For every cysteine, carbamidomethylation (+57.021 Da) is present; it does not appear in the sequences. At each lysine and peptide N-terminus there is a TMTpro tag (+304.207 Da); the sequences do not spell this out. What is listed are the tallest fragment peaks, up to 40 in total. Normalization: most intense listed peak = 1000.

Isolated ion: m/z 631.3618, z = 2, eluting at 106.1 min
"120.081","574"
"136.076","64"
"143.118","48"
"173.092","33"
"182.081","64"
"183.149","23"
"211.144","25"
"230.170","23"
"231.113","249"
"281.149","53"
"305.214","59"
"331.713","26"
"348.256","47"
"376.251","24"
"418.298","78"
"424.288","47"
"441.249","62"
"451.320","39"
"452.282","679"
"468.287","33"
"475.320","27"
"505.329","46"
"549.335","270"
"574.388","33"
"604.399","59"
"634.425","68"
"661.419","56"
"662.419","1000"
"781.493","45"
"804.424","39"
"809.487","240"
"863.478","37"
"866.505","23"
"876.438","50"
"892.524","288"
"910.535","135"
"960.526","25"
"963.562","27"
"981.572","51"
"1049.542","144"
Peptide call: FPLFTAVY (very high)
PTMs: only the fixed ones | Calculated monoisotopic mass: 1260.7079 Da | Share of listed intensity explained: 76% | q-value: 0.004 | Order not shown by the fragments: none
Peak annotations:
"120.081","574" (imm. F)
"136.076","64" (imm. Y)
"143.118","48" (?)
"173.092","33" (TA internal)
"182.081","64" (y1)
"183.149","23" (PL-28 internal)
"211.144","25" (PL internal)
"230.170","23" (?)
"231.113","249" (?)
"281.149","53" (y2)
"305.214","59" (intact tag)
"331.713","26" (?)
"348.256","47" (?)
"376.251","24" (?)
"418.298","78" (?)
"424.288","47" (a1)
"441.249","62" (?)
"451.320","39" (?)
"452.282","679" (b1)
"468.287","33" (?)
"475.320","27" (?)
"505.329","46" (?)
"549.335","270" (b2)
"574.388","33" (?)
"604.399","59" (?)
"634.425","68" (a3)
"661.419","56" (?)
"662.419","1000" (b3)
"781.493","45" (a4)
"804.424","39" (?)
"809.487","240" (b4)
"863.478","37" (?)
"866.505","23" (?)
"876.438","50" (?)
"892.524","288" (b5-18)
"910.535","135" (b5)
"960.526","25" (?)
"963.562","27" (b6-18)
"981.572","51" (b6)
"1049.542","144" (?)

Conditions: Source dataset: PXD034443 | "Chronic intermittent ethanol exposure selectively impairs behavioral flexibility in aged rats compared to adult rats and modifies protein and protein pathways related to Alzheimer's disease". Sample organism: Rattus norvegicus. Recorded for this sample: material: hippocampus; time: young adult (8 weeks old at start); tmt mix: ethanol gavage and water gavage rats; fraction: 24. The digest was prepared with trypsin. Which instrument? Q Exactive HF.